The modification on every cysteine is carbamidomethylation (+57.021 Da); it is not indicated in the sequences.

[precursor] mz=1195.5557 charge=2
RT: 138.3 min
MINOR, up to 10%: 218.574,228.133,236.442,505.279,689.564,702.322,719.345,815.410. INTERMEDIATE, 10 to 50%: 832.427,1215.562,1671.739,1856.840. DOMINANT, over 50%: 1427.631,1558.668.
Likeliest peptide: NLTGFWIMPDTGFSFDDADLK
P(correct): 0.90
Error: +1.3 ppm
Matched intensity: 86%
Cleavages seen: 5 of 20
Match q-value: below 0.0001
Neutral mass: 2389.097 Da
Annotated peaks:
b2+ 228.133
b6-NH3+ 702.322
b6+ 719.345
b7-NH3+ 815.410
b7+ 832.427
y11+ 1215.562
y13+ 1427.631
y14+ 1558.668
y15+ 1671.739

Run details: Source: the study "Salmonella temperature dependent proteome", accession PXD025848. The sample comes from Salmonella enterica subsp. enterica serovar Typhimurium str. 14028S. Late-log cells lysed in 9.3 M urea; DTT reduction, iodoacetamide alkylation, LysC/trypsin digestion; nano-LC on PepMap C18 (50 cm, 180 min gradient) with Q Exactive Plus, data-dependent MS/MS, label-free quantification. Experimental condition: strain: 14028s (NCTC 12023); genotype: wild type; material: whole cell lysate; treatment: growth temperature 20 °C; medium: LB medium. Digestion was done with trypsin.